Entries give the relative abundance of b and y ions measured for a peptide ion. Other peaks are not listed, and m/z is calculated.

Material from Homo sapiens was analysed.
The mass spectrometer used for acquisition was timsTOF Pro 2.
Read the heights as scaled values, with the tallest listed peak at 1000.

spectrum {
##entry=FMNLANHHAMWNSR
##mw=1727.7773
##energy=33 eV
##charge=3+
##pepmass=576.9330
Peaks
1223.549: 448 = y10+
1152.512: 385 = y9+
1038.469: 563 = y8+
901.410: 454 = y7+
764.351: 419 = y6+
725.841: 1000 = y12++
668.820: 558 = y11++
612.278: 712 = y10++
577.280: 638 = b5+
562.273: 615 = y4+
519.738: 845 = y8++
506.243: 489 = b4+
393.159: 788 = b3+
376.194: 379 = y3+
}

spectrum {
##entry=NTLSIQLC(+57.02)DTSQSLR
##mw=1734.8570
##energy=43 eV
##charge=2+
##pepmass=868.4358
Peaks
1407.690: 359 = y12+
1207.574: 646 = y10+
1079.515: 625 = y9+
966.431: 574 = y8+
806.400: 564 = y7+
770.441: 528 = b7+
691.373: 287 = y6+
657.357: 487 = b6+
590.326: 1000 = y5+
416.214: 820 = b4+
329.182: 841 = b3+
216.098: 595 = b2+
}

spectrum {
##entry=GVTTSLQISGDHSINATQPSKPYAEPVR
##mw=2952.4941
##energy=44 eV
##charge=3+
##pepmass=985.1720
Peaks
1443.759: 47 = y13+
1298.162: 253 = y24++
1271.674: 206 = y11+
1198.104: 395 = y22++
1196.591: 150 = b12+
1143.616: 245 = y10+
1134.074: 332 = y21++
1077.532: 490 = y20++
1059.532: 206 = b11+
1034.016: 285 = y19++
959.531: 162 = y8+
947.992: 435 = y17++
887.483: 312 = b9+
831.436: 249 = y7+
800.451: 312 = b8+
755.878: 1000 = b15++
687.367: 451 = b7+
559.309: 273 = b6+
416.222: 514 = y7++
}

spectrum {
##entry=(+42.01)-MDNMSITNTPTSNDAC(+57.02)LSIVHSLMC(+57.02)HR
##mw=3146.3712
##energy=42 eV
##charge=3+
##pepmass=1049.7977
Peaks
1487.667: 374 = y26++
1239.609: 438 = y10+
1207.554: 637 = y21++
1157.030: 784 = y20++
1100.009: 819 = y19++
1050.423: 614 = b9+
1049.485: 380 = y18++
1039.492: 152 = y8+
1000.959: 363 = y17++
950.435: 591 = y16++
940.424: 415 = y7+
849.897: 503 = y14++
835.332: 450 = b7+
803.365: 409 = y6+
734.285: 562 = b6+
716.333: 345 = y5+
676.850: 725 = y11++
621.201: 497 = b5+
603.249: 485 = y4+
534.169: 1000 = b4+
472.209: 374 = y3+
403.128: 982 = b3+
}

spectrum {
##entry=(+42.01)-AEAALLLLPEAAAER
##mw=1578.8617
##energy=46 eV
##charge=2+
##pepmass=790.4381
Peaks
1195.704: 253 = y11+
1082.620: 260 = y10+
969.536: 350 = y9+
856.452: 546 = y8+
743.368: 520 = y7+
724.424: 208 = b7+
646.315: 210 = y6+
611.340: 43 = b6+
517.273: 213 = y5+
498.256: 302 = b5+
446.236: 317 = y4+
385.172: 1000 = b4+
375.199: 113 = y3+
314.135: 333 = b3+
243.098: 428 = b2+
}

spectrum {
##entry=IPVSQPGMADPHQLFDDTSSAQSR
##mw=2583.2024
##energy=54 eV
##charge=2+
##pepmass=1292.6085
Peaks
1588.735: 1000 = y14+
1113.481: 569 = y10+
996.482: 688 = b10+
736.358: 165 = y7+
548.279: 899 = y5+
525.303: 670 = b5+
}

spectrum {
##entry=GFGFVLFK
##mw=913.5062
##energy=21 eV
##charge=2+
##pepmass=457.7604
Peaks
857.492: 14 = y7+
768.408: 24 = b7+
710.424: 1000 = y6+
653.402: 103 = y5+
621.340: 33 = b6+
508.255: 15 = b5+
506.334: 102 = y4+
409.187: 30 = b4+
407.265: 93 = y3+
294.181: 50 = y2+
262.119: 55 = b3+
205.097: 8 = b2+
}

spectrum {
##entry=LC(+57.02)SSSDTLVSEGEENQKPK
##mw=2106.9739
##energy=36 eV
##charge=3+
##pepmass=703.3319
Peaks
1357.696: 99 = y12+
1244.612: 167 = y11+
1145.543: 660 = y10+
1058.511: 414 = y9+
997.952: 539 = y18++
929.469: 707 = y8+
917.937: 377 = y17++
874.421: 298 = y16++
872.447: 257 = y7+
864.377: 309 = b8+
830.905: 785 = y15++
751.293: 450 = b7+
743.405: 236 = y6+
622.810: 827 = y11++
573.275: 1000 = y10++
}

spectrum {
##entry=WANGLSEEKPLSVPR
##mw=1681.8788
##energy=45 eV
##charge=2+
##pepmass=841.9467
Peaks
1425.770: 248 = y13+
1254.705: 486 = y11+
1141.621: 789 = y10+
1054.589: 661 = y9+
1015.484: 743 = b9+
925.547: 615 = y8+
796.504: 954 = y7+
668.409: 1000 = y6+
629.304: 743 = b6+
458.272: 725 = y4+
429.188: 917 = b4+
372.167: 596 = b3+
371.240: 899 = y3+
272.172: 771 = y2+
258.124: 789 = b2+
}

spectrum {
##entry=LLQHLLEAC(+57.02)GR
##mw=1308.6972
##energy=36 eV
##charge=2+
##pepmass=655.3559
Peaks
1196.620: 173 = y10+
1135.593: 118 = b10+
1083.536: 178 = y9+
955.478: 364 = y8+
847.504: 150 = b7+
818.419: 745 = y7+
718.461: 186 = b6+
705.335: 1000 = y6+
605.377: 274 = b5+
592.251: 152 = y5+
492.293: 287 = b4+
463.208: 433 = y4+
392.171: 163 = y3+
}

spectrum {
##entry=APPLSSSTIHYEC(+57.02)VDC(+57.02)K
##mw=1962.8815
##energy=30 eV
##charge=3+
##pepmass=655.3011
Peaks
973.375: 275 = y7+
898.403: 1000 = y15++
849.877: 804 = y14++
793.335: 661 = y13++
706.303: 614 = y11++
681.269: 444 = y5+
662.787: 862 = y10++
}

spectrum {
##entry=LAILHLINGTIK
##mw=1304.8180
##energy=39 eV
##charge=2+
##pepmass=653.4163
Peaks
1192.741: 181 = y11+
1046.636: 352 = b10+
1008.620: 971 = y9+
895.536: 543 = y8+
758.477: 552 = y7+
661.440: 1000 = b6+
645.393: 810 = y6+
548.355: 686 = b5+
532.309: 600 = y5+
}

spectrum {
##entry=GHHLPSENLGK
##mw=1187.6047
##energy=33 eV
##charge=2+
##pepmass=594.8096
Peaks
1042.506: 169 = b10+
994.532: 374 = y9+
872.401: 209 = b8+
857.473: 389 = y8+
744.389: 1000 = y7+
560.304: 246 = y5+
542.283: 131 = b5+
445.231: 440 = b4+
431.261: 243 = y4+
332.147: 371 = b3+
317.218: 426 = y3+
195.088: 317 = b2+
}